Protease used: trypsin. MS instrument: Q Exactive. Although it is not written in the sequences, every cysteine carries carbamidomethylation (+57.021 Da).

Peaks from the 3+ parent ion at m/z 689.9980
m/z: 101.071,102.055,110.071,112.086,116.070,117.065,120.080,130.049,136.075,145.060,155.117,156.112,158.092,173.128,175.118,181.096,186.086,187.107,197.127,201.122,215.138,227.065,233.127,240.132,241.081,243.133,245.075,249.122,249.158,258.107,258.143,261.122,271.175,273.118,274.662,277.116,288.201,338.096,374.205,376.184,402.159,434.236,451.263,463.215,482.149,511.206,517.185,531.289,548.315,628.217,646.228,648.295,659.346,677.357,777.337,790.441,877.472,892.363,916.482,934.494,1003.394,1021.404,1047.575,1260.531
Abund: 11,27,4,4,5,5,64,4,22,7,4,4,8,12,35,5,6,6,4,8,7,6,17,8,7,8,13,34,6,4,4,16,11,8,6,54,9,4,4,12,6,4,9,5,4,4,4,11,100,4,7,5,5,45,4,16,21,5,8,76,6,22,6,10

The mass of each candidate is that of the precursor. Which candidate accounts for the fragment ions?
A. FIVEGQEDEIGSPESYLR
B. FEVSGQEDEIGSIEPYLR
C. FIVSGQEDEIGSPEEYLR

Best fit: B

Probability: 0.99
Assignments:
175.118  y1
288.201  y2
451.263  y3
548.315  y4
274.662  y4^2
677.357  y5
790.441  y6
877.472  y7
934.494  y8
1047.575  y9
277.116  b2
376.184  b3
463.215  b4
648.295  b6
777.337  b7
892.363  b8
1021.404  b9
158.092  y1-NH3
271.175  y2-NH3
434.236  y3-NH3
531.289  y4-NH3
659.346  y5-H2O
916.482  y8-H2O
1003.394  b9-H2O
1260.531  b12-H2O
249.122  a2
117.065  int(SG-CO)
145.060  int(SG)
173.128  int(SI-CO)
186.086  int(GQ)
187.107  int(VS)
201.122  int(SI)
215.138  int(EI-CO)
227.065  int(ED-H2O)
233.127  int(PY-CO)
240.132  int(IGS-H2O)
243.133  int(EI)
245.075  int(ED)
258.107  int(QE)
258.143  int(IGS)
261.122  int(PY)
273.118  int(SGQ)
374.205  int(PYL)
402.159  int(SGQE)
101.071  imm Q
102.055  imm E
112.086  imm R-NH3
120.080  imm F
136.075  imm Y